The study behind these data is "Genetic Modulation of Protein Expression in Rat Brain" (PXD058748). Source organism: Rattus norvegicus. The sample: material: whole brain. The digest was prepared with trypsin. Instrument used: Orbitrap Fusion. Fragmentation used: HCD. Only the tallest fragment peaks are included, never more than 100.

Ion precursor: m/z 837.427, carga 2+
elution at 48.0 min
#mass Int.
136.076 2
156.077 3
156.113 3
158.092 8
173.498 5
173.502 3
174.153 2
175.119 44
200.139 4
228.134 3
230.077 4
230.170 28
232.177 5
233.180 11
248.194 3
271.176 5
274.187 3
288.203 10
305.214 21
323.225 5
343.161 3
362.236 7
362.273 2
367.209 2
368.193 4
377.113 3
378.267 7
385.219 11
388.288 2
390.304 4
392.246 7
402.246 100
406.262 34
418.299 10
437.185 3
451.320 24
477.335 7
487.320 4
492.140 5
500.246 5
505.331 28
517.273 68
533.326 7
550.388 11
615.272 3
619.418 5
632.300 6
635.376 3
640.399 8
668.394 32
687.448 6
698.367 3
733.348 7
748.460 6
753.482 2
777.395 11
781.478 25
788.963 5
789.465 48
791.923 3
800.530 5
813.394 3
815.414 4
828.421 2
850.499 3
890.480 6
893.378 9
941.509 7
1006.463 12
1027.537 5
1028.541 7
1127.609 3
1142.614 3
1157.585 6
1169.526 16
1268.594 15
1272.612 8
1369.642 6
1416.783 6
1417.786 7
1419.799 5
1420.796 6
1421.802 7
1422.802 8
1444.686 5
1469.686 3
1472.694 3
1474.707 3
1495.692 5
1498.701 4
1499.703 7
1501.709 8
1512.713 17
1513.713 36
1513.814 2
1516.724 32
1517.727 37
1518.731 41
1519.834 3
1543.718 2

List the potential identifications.
- [TMTpro]-TVYLC[Carbamidomethyl]TDDNLR	99%

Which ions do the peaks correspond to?
immonium Y = 136.08; y1-NH3 = 158.09; y1 = 175.12; NL-CO internal = 200.14; NL internal = 228.13; DN internal = 230.08; y2-NH3 = 271.18; y2 = 288.20; intact tag = 305.21; DNL internal = 343.16; C[Carbamidomethyl]TD internal = 377.11; a1 = 378.27; y3-NH3 = 385.22; y3 = 402.25; b1 = 406.26; YLC[Carbamidomethyl] internal = 437.19; a2 = 477.34; b2-H2O = 487.32; C[Carbamidomethyl]TDD internal = 492.14; y4-NH3 = 500.25; b2 = 505.33; y4 = 517.27; y5-NH3 = 615.27; y5 = 632.30; a3 = 640.40; b3 = 668.39; y6 = 733.35; a4 = 753.48; b4 = 781.48; prec-H2O++ = 828.42; y7 = 893.38; b5 = 941.51; y8 = 1006.46; b7 = 1157.59; y9 = 1169.53; y10 = 1268.59; b8 = 1272.61

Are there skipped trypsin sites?
None were missed.

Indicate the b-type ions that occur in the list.
b1, b2, b3, b4, b5, b7 and b8.

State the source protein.
Adhesion G protein-coupled receptor B3 (Adgrb3, D4A831), residues 1280 to 1290.